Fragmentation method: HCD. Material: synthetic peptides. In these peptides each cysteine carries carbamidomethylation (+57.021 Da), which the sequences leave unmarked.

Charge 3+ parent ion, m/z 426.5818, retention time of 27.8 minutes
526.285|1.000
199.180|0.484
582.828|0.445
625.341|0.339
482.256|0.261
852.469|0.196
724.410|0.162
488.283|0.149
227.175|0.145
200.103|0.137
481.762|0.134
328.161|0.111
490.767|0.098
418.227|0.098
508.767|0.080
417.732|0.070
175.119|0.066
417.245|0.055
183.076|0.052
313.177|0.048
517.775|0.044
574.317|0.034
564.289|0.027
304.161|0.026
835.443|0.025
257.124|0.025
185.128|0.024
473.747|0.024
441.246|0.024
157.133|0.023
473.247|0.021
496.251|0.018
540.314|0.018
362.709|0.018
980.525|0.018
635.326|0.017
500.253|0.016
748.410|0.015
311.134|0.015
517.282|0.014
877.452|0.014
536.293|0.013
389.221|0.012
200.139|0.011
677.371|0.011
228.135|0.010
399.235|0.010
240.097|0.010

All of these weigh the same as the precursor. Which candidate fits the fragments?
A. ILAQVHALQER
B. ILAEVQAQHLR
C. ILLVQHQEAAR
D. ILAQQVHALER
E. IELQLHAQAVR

Result: D, ILAQQVHALER.

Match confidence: secure
Peak assignments: 157.133 = internal-LA-CO, 175.119 = y(1), 185.128 = internal-LA, 199.180 = a(2), 200.103 = internal-AQ, 200.139 = internal-QV-CO, 227.175 = b(2), 228.135 = internal-QV, 257.124 = internal-QQ, 304.161 = y(2), 313.177 = y(5)++, 328.161 = internal-AQQ, 362.709 = y(6)++, 399.235 = y(3)-H2O, 417.245 = y(3), 417.732 = y(7)-H2O++, 418.227 = y(7)-NH3++, 441.246 = internal-LAQQ, 481.762 = y(8)-H2O++, 482.256 = y(8)-NH3++, 488.283 = y(4), 490.767 = y(8)++, 517.282 = y(9)-H2O++, 517.775 = y(9)-NH3++, 526.285 = y(9)++, 574.317 = y(10)-NH3++, 582.828 = y(10)++, 625.341 = y(5), 724.410 = y(6), 835.443 = y(7)-NH3, 852.469 = y(7), 980.525 = y(8)